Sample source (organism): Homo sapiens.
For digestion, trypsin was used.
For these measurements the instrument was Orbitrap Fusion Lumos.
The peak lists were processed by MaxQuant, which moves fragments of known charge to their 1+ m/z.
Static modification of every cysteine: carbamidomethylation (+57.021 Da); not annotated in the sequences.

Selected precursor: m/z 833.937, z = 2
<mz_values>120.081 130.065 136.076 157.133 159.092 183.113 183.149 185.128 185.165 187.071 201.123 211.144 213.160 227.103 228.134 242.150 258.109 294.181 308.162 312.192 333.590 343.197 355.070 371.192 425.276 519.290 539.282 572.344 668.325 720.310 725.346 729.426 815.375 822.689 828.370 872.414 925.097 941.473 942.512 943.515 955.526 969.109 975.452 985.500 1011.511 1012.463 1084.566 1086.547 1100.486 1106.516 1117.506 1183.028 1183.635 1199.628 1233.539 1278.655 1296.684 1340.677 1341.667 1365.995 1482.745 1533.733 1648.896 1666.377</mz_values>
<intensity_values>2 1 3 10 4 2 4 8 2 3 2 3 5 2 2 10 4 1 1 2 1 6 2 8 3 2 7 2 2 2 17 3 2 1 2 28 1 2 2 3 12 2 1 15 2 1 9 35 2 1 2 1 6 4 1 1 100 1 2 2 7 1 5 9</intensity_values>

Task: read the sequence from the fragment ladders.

A precursor at m/z 833.937 with charge 2+ means a neutral mass of 1665.859 Da.

y series, C-terminal residue first, counted from water plus a proton (19.018):
y? 539.282: +520.264 = an open gap
y? 668.325: +129.043 = E
y? 725.346: +57.021 = G
y? 872.414: +147.068 = F
y? 985.500: +113.086 = L/I
y? 1086.547: +101.047 = T
y? 1199.628: +113.081 = L/I
y? 1296.684: +97.056 = P
The whole peptide (MH+) lies 370.18 above the last y ion, matching an open gap

b series, reading in from the N-terminus, initial value a proton (1.007):
b2 185.128: +184.121 = a gap that could be A + L/I
b3 242.150: +57.022 = G
b4 371.192: +129.042 = E
b? 1482.745: +1111.553 = an open gap
Step from the final b ion to the whole peptide (MH+ - H2O): 166.11 = R(+10.01)

Joining the ladders at b 1482.745 and y 539.282: 354.15 = an open gap

Combined: <184.121>GEPLTLFGE<354.15>R(+10). These steps give only the mass of each gap. Mass does not tell L from I, so L stands for either.

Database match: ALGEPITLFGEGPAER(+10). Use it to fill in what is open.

184.121 = AL (calculated 184.121)
354.15 = GPAE (calculated 354.154)
Peptide mass: 1665.860 Da (calculated).

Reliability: 0.99
Peak labels: 539.282 y5; 668.325 y6; 725.346 y7; 872.414 y8; 985.500 y9; 1086.547 y10; 1199.628 y11; 1296.684 y12; 185.128 b2; 242.150 b3; 371.192 b4; 1482.745 b15; 157.133 a2; 343.197 a4; 183.149 internal PI-CO; 187.071 internal GE; 211.144 internal PI; 227.103 internal EP; 294.181 internal PIT-H2O; 312.192 internal PIT; 425.276 internal PITL; 572.344 internal PITLF; 120.081 immonium F